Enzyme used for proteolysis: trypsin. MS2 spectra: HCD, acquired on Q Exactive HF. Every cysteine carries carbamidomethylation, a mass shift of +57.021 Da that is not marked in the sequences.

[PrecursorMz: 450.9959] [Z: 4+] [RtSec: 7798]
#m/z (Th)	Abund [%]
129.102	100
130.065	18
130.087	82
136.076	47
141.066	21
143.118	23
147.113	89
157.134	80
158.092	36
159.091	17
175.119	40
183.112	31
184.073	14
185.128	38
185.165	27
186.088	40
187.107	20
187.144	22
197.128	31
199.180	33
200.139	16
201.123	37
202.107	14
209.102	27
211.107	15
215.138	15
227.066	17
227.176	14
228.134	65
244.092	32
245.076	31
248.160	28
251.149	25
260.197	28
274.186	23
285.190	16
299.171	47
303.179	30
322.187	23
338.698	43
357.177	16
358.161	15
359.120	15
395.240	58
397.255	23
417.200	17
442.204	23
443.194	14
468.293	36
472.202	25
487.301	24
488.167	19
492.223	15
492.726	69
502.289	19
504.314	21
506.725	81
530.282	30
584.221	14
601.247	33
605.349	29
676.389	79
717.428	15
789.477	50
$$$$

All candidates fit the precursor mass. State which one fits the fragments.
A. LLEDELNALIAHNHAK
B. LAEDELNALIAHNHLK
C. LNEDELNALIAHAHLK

C.

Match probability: 99%
Fragment assignments: y(1)-H2O+ (129.102), y(1)-NH3+ (130.087), y(1)+ (147.113), a(2)+ (200.139), b(2)-NH3+ (211.107), b(2)+ (228.134), y(2)+ (260.197), LNA internal (299.171), y(5)++ (303.179), IAH internal (322.187), y(6)++ (338.698), b(3)+ (357.177), DEL internal (358.161), NED internal (359.120), y(7)++ (395.240), y(3)+ (397.255), AHAH internal (417.200), y(4)+ (468.293), b(4)+ (472.202), y(9)++ (487.301), b(5)-NH3+ (584.221), b(5)+ (601.247), y(5)+ (605.349), y(6)+ (676.389), y(7)+ (789.477)